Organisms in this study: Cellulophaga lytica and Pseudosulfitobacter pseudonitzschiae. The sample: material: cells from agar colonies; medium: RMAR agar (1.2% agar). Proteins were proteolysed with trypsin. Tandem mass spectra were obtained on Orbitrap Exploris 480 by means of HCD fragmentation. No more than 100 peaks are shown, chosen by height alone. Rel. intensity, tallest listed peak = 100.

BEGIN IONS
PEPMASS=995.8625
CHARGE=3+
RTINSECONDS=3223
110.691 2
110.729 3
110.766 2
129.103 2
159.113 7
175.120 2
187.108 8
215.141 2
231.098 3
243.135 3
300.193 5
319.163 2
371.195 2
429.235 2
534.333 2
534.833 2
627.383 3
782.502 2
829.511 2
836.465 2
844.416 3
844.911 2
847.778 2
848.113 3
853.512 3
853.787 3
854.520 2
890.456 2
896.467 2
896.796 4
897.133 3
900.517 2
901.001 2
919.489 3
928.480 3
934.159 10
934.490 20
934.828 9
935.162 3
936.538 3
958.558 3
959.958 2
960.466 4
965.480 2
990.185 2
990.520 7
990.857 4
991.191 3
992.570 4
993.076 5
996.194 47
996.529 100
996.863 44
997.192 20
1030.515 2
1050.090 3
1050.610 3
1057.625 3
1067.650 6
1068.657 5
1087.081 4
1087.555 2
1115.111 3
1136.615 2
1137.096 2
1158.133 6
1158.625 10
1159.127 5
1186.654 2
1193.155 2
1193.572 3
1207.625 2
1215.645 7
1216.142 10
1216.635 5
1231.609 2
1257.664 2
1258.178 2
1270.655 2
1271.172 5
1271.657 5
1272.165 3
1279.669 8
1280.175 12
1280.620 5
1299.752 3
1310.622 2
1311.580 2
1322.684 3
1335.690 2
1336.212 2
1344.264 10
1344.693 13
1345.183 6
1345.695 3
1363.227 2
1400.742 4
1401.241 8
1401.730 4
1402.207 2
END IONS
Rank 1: none found
Neutral mass: 2984.566 Da